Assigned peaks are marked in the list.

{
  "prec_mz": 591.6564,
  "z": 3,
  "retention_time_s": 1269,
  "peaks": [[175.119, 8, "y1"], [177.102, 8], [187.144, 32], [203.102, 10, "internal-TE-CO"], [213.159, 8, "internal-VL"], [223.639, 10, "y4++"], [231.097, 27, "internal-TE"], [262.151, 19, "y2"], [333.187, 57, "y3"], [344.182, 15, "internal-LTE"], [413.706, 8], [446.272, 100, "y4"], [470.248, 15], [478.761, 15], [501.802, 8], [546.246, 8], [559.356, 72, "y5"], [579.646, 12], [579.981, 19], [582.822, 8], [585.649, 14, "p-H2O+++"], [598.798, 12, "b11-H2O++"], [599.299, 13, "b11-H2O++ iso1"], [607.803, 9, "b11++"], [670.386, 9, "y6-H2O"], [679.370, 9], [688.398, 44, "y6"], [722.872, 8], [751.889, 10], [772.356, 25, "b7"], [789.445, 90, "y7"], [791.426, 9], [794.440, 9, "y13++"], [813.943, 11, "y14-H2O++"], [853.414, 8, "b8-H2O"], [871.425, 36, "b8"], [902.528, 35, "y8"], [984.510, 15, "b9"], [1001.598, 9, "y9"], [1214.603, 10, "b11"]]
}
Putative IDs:
- GAGTNEK(+114.04)VLTEIIASR 99%
Molecular formula: C74H129N23O27
Calculated mass: 1771.9428 Da
Explained intensity: 80%
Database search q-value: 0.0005
Protein match: Annexin A5 (ANXA5, P08758)
Precursor neutral mass: 1771.947 Da
Residues whose order the peaks leave open: G1-G3, T4-K7

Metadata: The sample was obtained from Homo sapiens. Recorded for this sample: treatment: vehicle (DMSO). The sample was digested using trypsin. Spectra from Orbitrap Fusion Lumos, fragmentation method HCD.